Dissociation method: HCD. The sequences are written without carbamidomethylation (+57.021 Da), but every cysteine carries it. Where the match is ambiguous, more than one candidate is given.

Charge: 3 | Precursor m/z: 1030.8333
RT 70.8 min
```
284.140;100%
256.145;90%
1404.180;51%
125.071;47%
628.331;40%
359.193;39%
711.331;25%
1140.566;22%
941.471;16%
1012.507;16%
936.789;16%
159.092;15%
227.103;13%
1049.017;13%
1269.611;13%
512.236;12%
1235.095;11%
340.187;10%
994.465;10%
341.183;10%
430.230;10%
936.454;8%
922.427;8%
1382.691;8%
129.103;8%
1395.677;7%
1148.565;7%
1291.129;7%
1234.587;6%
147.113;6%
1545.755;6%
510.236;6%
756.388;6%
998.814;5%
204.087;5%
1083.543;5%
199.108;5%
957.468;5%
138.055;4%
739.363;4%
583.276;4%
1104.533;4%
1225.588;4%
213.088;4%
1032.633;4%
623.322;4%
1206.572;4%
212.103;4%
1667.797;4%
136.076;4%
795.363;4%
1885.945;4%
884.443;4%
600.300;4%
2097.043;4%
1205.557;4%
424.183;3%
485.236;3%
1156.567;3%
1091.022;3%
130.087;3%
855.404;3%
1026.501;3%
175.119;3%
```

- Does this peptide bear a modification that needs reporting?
  None to report.

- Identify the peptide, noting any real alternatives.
  PWPELGDAQPNPDKYLEGAAGQQPTAPDK
Est. probability: 99%

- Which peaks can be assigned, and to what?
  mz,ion
129.10,y1-H2O
130.09,y1-NH3
136.08,imm. Y
147.11,y1
159.09,imm. W
199.11,internal-PT
212.10,internal-PN
213.09,internal-PD
227.10,internal-PE
256.15,a2
284.14,b2
340.19,internal-PEL
341.18,y3-H2O
359.19,y3
424.18,internal-PNPD
430.23,y4
510.24,b4
512.24,internal-PELGD
583.28,internal-PELGDA
623.32,b5
628.33,y6
739.36,y7-NH3
756.39,y7
795.36,b7
884.44,y8
936.45,y27+++
936.79,y27+++ M+1
941.47,y9
994.47,b9
1012.51,y10
1049.02,y20++
1083.54,y11
1104.53,y21-NH3++
1140.57,y12
1148.57,y22++
1205.56,b11
1225.59,y24-H2O++
1234.59,y24++
1235.10,y24++ M+1
1269.61,y13
1291.13,y25++
1382.69,y14
1395.68,y27-NH3++
1404.18,y27++
1545.76,precursor++
1885.95,y18
2097.04,y20